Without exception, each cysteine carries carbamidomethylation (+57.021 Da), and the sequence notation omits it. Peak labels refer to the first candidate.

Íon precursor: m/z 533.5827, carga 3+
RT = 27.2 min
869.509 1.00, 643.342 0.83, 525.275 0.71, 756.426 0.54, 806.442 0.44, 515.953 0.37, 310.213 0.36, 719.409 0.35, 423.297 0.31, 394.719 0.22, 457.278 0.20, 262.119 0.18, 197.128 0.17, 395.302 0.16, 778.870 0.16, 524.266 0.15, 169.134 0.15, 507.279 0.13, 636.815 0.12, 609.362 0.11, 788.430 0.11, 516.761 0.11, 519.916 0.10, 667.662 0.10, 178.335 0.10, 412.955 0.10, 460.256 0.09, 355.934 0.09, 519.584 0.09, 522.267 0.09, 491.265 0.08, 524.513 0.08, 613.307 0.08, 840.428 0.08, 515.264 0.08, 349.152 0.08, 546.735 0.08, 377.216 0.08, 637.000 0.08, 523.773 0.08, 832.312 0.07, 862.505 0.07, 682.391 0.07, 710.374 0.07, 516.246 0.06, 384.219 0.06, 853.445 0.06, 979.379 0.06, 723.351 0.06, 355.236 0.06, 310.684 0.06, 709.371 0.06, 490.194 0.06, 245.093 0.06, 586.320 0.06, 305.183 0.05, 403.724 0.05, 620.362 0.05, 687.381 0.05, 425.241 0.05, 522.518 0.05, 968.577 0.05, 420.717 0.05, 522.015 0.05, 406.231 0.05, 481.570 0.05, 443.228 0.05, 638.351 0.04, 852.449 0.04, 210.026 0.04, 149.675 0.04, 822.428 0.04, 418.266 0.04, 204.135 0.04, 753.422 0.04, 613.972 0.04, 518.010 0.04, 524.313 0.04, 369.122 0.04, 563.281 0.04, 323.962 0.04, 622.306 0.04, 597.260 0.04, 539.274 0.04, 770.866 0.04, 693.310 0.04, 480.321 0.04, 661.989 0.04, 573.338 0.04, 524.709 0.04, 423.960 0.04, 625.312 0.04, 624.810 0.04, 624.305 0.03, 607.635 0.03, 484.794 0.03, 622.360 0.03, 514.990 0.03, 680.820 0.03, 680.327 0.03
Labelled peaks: y6++ at 310.684, y7++ at 384.219, y4 at 406.231, y8-NH3++ at 425.241, b8++ at 490.194, y9++ at 491.265, y5 at 507.279, b9++ at 546.735, b10++ at 597.260, y6 at 620.362, b7 at 832.312, b8 at 979.379
Assignment: DYDHSDVFITATSK
Match confidence: fairly confident, 90%
Calculated monoisotopic mass: 1597.7260 Da | Precursor mass error: +0.2 ppm | Share of listed intensity explained: 7% | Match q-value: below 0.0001 | Source protein: Putative N-acetylmannosamine-6-phosphate 2-epimerase (nanE, P65516) | Taxon: Staphylococcus aureus | Measured neutral mass: 1597.726 Da | Order taken from the database: D1-S5, D6-V7, A11-K14

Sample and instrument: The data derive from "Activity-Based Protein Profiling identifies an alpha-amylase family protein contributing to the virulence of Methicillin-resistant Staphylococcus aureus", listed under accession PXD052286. Sample origin: Staphylococcus aureus. Activity-based protein profiling was used to find active retaining glycosidases in methicillin-resistant Staphylococcus aureus as possible drug targets. Live USA300 JE2 cells were labelled with a cocktail of three biotinylated glycosidase probes or with DMSO vehicle, in three biological replicates, and the probe-bound proteins were enriched on streptavidin and identified by LC-MS/MS. Candidate enzymes were then tested by CRISPRi silencing for growth, biofilm formation and virulence. The sample: strain: USA300 JE2; material: cells; medium: tryptic soy agar with 100 mM MgCl2; time: 24 h growth; extract: streptavidin enrichment of probe-labelled proteins. enzyme=trypsin. MS2 spectra: CID, acquired on LTQ Orbitrap.